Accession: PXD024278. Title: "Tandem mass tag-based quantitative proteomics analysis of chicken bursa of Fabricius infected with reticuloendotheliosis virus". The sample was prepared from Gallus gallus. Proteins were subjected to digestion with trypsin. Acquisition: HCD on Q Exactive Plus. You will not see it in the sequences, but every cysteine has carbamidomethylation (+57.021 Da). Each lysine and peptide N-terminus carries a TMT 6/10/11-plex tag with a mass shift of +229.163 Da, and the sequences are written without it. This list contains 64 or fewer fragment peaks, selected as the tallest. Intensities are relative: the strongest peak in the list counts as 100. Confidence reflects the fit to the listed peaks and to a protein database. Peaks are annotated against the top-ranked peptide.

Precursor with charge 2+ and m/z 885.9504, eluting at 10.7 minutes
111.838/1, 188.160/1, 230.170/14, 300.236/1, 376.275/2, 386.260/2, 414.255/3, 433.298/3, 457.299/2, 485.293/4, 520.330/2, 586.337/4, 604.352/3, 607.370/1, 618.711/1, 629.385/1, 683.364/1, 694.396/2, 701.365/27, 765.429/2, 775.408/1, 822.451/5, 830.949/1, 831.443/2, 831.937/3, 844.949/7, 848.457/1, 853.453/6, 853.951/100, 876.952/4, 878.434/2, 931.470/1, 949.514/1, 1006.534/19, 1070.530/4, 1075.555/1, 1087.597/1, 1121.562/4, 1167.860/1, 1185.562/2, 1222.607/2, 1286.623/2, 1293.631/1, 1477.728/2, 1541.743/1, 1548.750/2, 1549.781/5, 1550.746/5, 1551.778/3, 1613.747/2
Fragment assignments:
376.28 → y1 +K
433.30 → y2 +G
520.33 → y3 +S
607.37 → y4 +S
694.40 → y5 +S
765.43 → y6 +A
1070.53 → y9 +GTM[+15.9949]
1185.56 → y10 +N[+0.9840]
1286.62 → y11 +T
414.26 → b2 +PS
485.29 → b3 +A
586.34 → b4 +T
701.37 → b5 +N[+0.9840]
949.51 → y8-CH4SO
1006.53 → y9-CH4SO
1121.56 → y10-CH4SO
1222.61 → y11-CH4SO
683.36 → b5-H2O
386.26 → a2
457.30 → a3
853.95 → parent-CH4SO++
876.95 → parent-H2O++
230.17 → cleaved tag
First choice: PSATN[+0.9840]GTM[+15.9949]ASSSGK (confidence 99%)
Theoretical neutral mass: 1769.8871 Da
Bonds covered: 10 of 13
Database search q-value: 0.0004
From protein: Cell cycle associated protein 1 (CAPRIN1, Q5XNV3)
Residues: 2-15
Neutral mass: 1769.886 Da
Stretches of unproven order: P1-S2, G6-M8